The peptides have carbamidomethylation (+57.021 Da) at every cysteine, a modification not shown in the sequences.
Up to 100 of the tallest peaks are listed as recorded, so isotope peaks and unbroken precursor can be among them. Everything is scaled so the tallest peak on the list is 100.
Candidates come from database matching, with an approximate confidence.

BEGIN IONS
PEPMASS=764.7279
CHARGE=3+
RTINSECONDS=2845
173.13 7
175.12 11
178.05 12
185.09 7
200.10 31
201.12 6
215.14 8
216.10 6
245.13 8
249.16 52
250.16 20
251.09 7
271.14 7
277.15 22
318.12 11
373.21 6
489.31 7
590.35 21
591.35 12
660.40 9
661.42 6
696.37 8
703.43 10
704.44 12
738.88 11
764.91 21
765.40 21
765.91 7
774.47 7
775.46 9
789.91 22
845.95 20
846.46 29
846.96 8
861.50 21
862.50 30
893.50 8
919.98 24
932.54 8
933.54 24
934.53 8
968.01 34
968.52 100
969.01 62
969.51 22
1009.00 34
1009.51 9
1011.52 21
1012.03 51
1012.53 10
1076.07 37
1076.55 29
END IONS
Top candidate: AAGASPFLTSDRLTEDTLATVR [85%]; else YLTENTHGGGDTLASAITASLAK as its M+1 isotope [5%]
Another sequence also explains some of the peaks.
Mods: none
Precursor error: -6.0 ppm
Matched intensity: 18%
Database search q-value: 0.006
Organism: Amycolatopsis mediterranei
Residues the ladder does not order: A1-G3, P6-F7, L8-T9, S10-D16, T17-V21
Annotation (first sequence):
y(17)++: 968.01
b(3): 200.10
y(15)++ isotope: 846.46
y(18)++: 1011.52
y(15)++: 845.95
y(1): 175.12
y(13)++: 738.88
y(6): 660.40
y(15)++ 2nd isotope: 846.96
b(4): 271.14

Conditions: Species: Amycolatopsis mediterranei S699. Recorded for this sample: material: cells. The proteins had been digested by trypsin. MS/MS acquired on Q Exactive.